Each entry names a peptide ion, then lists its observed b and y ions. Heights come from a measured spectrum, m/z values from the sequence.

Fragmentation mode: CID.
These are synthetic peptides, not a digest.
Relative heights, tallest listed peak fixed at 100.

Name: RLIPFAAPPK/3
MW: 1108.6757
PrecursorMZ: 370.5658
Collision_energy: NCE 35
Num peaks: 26
147.1128 10 y1+
171.1128 19 y3++
192.1419 3 b3++
206.6314 20 y4++
240.6683 78 b4++
242.1499 36 y5++
244.1656 5 y2+
270.1924 9 b2+
314.2025 20 b5++
341.2183 100 y3+
349.7210 77 b6++
364.2105 61 y7++
383.2765 65 b3+
385.2396 85 b7++
412.2554 73 y4+
420.7525 5 y8++
433.7660 1 b8++
477.2946 5 y9++
480.3293 14 b4+
482.2924 10 b9++
483.2926 98 y5+
627.3977 52 b5+
630.3610 10 y6+
698.4348 36 b6+
727.4138 2 y7+
769.4719 1 b7+

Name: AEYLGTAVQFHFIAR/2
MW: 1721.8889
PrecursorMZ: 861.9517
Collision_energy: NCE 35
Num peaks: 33
246.1561 1 y2+
359.2401 17 y3+
364.1503 13 b3+
477.2344 3 b4+
506.3085 34 y4+
509.2851 9 y8++
534.2559 7 b5+
595.3275 7 y10++
609.3011 10 b11++
623.8382 46 y11++
635.3035 18 b6+
643.3674 62 y5+
680.3802 45 y12++
706.3406 20 b7+
739.3774 13 b13++
761.9119 100 y13++
774.8959 8 b14++
790.4359 70 y6+
805.4091 43 b8+
826.4332 35 y14++
918.4944 73 y7+
933.4677 3 b9+
1017.5629 68 y8+
1080.5360 8 b10+
1088.6000 52 y9+
1189.6477 25 y10+
1217.5950 16 b11+
1246.6691 66 y11+
1359.7532 5 y12+
1364.6633 10 b12+
1477.7474 19 b13+
1522.8165 7 y13+
1548.7845 17 b14+

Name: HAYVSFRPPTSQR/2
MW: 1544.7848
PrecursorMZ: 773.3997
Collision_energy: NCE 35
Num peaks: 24
343.1850 8 y6++
353.1714 1 b6++
372.1666 14 b3+
390.2096 3 y3+
471.2350 8 b4+
479.7483 2 b8++
491.2572 3 y4+
528.2747 6 b9++
558.2671 2 b5+
578.7985 2 b10++
588.3100 12 y5+
622.3146 8 b11++
669.3517 21 y11++
685.3628 100 y6+
686.3439 23 b12++
704.8702 9 y12++
705.3355 10 b6+
861.4366 45 b7+
958.4894 4 b8+
1075.5643 5 y9+
1174.6327 8 y10+
1243.6218 2 b11+
1337.6960 3 y11+
1371.6804 12 b12+

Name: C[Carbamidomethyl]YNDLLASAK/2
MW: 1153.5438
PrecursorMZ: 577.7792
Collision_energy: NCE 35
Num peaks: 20
218.1499 5 y2+
245.1552 1 y5++
305.1819 23 y3+
324.1013 22 b2+
359.2107 1 y7++
376.2191 32 y4+
416.2322 1 y8++
438.1442 9 b3+
489.3031 29 y5+
497.7638 1 y9++
553.1711 13 b4+
602.3872 17 y6+
666.2552 8 b5+
717.4141 22 y7+
779.3392 8 b6+
831.4570 100 y8+
850.3763 9 b7+
937.4084 4 b8+
994.5204 5 y9+
1008.4455 5 b9+

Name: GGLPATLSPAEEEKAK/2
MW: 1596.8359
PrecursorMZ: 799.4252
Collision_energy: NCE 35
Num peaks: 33
228.1343 1 b3+
325.1870 1 b4+
346.2449 3 y3+
396.2242 4 b5+
451.2349 2 y8++
475.2875 3 y4+
494.7509 1 y9++
497.2718 5 b6+
551.2930 1 y10++
601.8168 9 y11++
604.3301 6 y5+
610.3559 8 b7+
637.3353 2 y12++
685.8618 100 y13++
697.3879 7 b8+
726.3724 1 b15++
733.3727 4 y6+
742.4037 11 y14++
770.9145 1 y15++
794.4407 1 b9+
804.4098 1 y7+
865.4778 1 b10+
901.4625 56 y8+
988.4946 71 y9+
994.5204 2 b11+
1101.5786 23 y10+
1123.5630 2 b12+
1202.6263 15 y11+
1252.6056 2 b13+
1273.6635 5 y12+
1370.7162 8 y13+
1380.7006 2 b14+
1451.7377 2 b15+

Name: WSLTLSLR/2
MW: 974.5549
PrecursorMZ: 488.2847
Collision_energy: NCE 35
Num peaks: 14
175.1190 19 y1+
274.1186 2 b2+
288.2030 40 y2+
295.1870 1 y5++
375.2350 47 y3+
387.2027 3 b3+
395.2451 1 y7++
488.2504 1 b4+
589.3668 4 y5+
601.3344 100 b5+
688.3665 38 b6+
702.4509 4 y6+
789.4828 1 y7+
801.4505 39 b7+

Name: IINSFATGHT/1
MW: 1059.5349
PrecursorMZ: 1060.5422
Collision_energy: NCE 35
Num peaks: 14
314.1459 2 y3+
341.2183 1 b3+
415.1936 13 y4+
428.2504 2 b4+
486.2307 15 y5+
575.3188 2 b5+
633.2991 8 y6+
646.3559 3 b6+
720.3311 9 y7+
747.4036 4 b7+
804.4250 8 b8+
834.3741 17 y8+
941.4839 100 b9+
947.4581 1 y9+